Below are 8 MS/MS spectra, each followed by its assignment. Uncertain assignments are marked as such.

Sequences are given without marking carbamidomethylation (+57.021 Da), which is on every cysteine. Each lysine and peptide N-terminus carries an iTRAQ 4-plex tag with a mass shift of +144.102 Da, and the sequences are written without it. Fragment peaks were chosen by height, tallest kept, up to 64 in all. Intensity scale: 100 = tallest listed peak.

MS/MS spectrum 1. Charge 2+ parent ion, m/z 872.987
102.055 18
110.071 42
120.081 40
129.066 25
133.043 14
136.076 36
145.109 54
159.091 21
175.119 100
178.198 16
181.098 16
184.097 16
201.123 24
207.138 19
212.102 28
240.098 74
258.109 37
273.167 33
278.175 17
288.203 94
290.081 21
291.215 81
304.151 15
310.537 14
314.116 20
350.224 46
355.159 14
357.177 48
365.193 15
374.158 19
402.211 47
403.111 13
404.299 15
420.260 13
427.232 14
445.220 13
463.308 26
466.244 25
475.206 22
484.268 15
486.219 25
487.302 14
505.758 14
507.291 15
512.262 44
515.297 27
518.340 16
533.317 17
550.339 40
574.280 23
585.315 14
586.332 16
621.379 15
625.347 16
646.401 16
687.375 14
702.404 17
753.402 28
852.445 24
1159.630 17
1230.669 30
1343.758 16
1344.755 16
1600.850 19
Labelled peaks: y1 175.119 | y2 288.203 | intact tag 145.109 | b2 402.211 | b1 273.167 | y11 1230.669 | b3 515.297 | imm. E 102.055 | y10 1159.630 | b4 586.332 | y12 iso1 1344.755 | y12 1343.758 | b5 687.375 | a3 487.302
Top hit: QELATLNVVTEDLR
Confidence in the match: more likely than not
Could also be: none in contention

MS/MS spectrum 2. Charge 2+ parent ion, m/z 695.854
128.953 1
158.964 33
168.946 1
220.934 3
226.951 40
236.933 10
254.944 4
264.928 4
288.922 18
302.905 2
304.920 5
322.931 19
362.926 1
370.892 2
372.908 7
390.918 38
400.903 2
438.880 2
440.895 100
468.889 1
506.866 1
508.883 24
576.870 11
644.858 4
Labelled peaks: -
Top hit: none found

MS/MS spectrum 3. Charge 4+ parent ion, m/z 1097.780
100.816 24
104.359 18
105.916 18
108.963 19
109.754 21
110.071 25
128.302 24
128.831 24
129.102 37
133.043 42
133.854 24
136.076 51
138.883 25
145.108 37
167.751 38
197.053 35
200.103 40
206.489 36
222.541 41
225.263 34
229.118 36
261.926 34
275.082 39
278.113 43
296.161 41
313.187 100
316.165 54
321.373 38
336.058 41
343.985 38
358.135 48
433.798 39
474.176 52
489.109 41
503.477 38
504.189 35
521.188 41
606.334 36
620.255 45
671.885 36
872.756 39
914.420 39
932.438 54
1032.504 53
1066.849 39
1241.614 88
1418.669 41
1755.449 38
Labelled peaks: -
Top hit: no confident match

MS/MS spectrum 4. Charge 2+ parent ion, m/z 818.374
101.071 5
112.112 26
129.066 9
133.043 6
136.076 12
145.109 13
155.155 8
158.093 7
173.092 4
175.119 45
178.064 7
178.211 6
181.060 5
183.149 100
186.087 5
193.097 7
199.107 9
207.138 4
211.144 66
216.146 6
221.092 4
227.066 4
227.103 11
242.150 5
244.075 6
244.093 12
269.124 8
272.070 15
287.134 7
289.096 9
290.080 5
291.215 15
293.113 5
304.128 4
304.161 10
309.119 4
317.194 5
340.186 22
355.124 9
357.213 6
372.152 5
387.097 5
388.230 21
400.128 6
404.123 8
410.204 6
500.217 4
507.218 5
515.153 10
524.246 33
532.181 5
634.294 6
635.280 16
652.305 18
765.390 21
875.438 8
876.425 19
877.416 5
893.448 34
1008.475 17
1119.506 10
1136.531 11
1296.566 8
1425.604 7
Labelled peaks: -
Top hit: no reliable match

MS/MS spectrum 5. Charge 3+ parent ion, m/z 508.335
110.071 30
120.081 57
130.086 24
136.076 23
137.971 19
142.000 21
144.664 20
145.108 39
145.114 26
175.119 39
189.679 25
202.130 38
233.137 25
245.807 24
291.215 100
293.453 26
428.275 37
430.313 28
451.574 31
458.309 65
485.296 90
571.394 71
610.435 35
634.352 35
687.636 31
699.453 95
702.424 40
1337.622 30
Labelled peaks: y1 291.215 | b5 699.453 | y3 485.296 | b4 571.394 | b3 458.309 | intact tag 145.108 | y2 428.275 | imm. H 110.071 | a3 430.313
Top hit: VTLLQLLLGHK
Confidence in the match: highly likely
Could also be: none in contention

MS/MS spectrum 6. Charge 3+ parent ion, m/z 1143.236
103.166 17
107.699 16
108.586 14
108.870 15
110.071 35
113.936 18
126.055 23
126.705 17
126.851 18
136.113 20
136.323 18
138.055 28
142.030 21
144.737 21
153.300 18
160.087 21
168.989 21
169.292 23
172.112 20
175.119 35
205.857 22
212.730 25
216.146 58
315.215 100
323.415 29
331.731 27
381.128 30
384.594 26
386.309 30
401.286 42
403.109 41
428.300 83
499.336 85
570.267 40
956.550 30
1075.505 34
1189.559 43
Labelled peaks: b2 315.215 | b4 499.336 | b3 428.300 | b1 216.146 | b10 1189.559 | y3 401.286 | imm. H 110.071 | y1 175.119 | b9 1075.505 | y8 956.550
Top hit: AVLASMDNENMHTPDIGGQGTTSQAIQDIIR
Confidence in the match: highly likely
Could also be: none in contention

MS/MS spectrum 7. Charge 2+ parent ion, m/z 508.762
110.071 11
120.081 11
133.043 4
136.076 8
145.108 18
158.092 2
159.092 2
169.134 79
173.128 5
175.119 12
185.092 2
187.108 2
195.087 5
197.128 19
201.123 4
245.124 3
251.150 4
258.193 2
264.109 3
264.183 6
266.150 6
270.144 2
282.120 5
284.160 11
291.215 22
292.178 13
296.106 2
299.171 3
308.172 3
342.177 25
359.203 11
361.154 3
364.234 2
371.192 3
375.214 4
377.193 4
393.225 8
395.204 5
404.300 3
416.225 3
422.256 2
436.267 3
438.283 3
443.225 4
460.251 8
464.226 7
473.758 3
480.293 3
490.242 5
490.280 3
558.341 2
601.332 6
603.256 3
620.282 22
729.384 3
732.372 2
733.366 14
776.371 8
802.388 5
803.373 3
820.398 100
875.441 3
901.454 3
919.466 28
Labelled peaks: -
Top hit: no reliable match

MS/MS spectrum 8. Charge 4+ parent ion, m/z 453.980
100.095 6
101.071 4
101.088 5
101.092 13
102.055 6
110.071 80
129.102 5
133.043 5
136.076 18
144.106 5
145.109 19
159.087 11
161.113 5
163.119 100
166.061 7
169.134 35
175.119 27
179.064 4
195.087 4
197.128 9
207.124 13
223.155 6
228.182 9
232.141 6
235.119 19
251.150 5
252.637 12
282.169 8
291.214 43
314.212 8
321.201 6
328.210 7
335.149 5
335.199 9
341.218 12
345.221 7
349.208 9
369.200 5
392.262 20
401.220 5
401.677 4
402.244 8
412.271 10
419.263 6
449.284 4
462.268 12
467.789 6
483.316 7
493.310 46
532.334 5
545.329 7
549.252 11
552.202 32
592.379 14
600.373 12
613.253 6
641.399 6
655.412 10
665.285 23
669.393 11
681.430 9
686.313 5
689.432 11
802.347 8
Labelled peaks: imm. H 110.071 | y1 175.119 | intact tag 145.109 | imm. Y 136.076 | y4^2 341.218 | y7^2 462.268 | y4 681.430 | b1 282.169 | imm. E 102.055 | b2 369.200 | imm. Q 101.071
Top hit: HSYENDGGQPHKR
Confidence in the match: less likely
Could also be: none in contention

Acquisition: Species: Mus musculus. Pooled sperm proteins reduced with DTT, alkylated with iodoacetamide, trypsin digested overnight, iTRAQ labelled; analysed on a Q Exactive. Sample conditions: material: sperm; itraq mix: Cmtm4 knockout and wild type. Enzymatic digestion was performed using trypsin. Acquisition instrument: Q Exactive.